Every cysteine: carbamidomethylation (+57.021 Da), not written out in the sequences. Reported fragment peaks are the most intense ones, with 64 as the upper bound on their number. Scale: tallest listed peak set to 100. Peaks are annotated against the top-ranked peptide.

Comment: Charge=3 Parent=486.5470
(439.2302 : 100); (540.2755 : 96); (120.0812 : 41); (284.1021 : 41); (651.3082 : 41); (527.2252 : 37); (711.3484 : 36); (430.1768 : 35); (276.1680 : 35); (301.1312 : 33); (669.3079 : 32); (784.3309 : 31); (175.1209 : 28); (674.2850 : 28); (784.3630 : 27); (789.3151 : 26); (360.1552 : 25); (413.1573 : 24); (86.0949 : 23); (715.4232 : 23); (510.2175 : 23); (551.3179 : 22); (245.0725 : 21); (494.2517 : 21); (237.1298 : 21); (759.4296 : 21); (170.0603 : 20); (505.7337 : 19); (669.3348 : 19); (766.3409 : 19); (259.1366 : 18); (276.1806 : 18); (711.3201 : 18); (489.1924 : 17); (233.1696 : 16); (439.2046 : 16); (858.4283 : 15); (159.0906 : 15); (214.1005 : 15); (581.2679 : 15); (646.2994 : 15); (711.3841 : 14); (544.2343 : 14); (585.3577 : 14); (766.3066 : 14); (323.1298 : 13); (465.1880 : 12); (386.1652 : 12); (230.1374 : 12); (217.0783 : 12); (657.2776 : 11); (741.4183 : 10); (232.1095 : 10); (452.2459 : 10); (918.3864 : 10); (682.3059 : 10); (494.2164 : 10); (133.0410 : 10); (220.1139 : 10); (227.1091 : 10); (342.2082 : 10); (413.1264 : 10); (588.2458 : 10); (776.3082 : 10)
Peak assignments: 175.1209 -> y1 +R, 276.1680 -> y2 +T, 439.2302 -> y3 +Y, 540.2755 -> y4 +T, 669.3079 -> y5 +E, 301.1312 -> b2 +WN, 430.1768 -> b3 +E, 527.2252 -> b4 +P, 674.2850 -> b5 +F, 789.3151 -> b6 +D, 259.1366 -> y2-NH3, 651.3082 -> y5-H2O, 766.3409 -> y6-H2O, 505.7337 -> y8-H2O++, 284.1021 -> b2-NH3, 657.2776 -> b5-NH3, 646.2994 -> a5, 360.1552 -> internal PFD, 120.0812 -> Imm-F, 159.0906 -> Imm-W
Peptide call: WNEPFDETYTR, probability 99%
Mods: none | Chemical formula: C66H88N16O22 | Theoretical neutral mass: 1456.6259 Da | Precursor error: -4.6 ppm | Matched intensity: 50% | Bonds covered: 9 of 10 | Species: Homo sapiens

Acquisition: Organism(s): Homo sapiens. Experimental condition: material: induced pluripotent stem cells; strain: 32R1-P32. The protease used was trypsin. For these measurements the instrument was TripleTOF 5600.